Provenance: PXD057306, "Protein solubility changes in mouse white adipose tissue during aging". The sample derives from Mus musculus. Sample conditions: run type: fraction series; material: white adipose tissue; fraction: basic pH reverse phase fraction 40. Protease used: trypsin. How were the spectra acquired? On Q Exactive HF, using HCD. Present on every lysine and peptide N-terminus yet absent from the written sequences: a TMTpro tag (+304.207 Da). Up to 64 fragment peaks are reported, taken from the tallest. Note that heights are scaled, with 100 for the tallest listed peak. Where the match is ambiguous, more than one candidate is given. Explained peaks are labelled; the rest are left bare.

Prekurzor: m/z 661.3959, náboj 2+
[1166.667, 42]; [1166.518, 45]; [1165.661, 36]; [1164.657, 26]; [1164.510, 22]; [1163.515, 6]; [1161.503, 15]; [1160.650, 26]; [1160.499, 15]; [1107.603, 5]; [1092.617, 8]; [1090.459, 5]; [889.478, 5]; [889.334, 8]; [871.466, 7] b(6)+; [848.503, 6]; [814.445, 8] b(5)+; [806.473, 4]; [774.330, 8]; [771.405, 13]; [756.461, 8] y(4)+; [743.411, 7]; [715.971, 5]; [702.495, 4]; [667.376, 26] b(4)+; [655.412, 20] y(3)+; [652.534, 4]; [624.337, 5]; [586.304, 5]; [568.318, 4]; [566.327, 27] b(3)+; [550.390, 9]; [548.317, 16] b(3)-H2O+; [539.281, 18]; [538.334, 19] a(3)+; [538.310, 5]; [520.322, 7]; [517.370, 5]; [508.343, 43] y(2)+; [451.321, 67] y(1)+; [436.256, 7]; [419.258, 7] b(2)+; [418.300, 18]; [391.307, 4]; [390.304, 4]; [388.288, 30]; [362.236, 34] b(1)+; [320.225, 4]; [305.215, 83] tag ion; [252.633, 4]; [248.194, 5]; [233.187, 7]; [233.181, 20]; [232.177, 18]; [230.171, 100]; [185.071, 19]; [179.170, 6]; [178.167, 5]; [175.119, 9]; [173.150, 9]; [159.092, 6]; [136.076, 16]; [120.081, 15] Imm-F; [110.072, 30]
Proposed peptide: GGFTFGK
Certainty: secure, 99%
Mods: only the fixed ones
Formula: C50[13C]14H98N10[15N]4O15
Precursor mass error: +6.4 ppm
Backbone bonds with an ion: 6 of 6
Protein match: Nuclear pore complex protein Nup153 (Nup153, E9Q3G8)
Residues: 1069-1075
Neutral mass: 1320.777 Da
Order taken from the database: none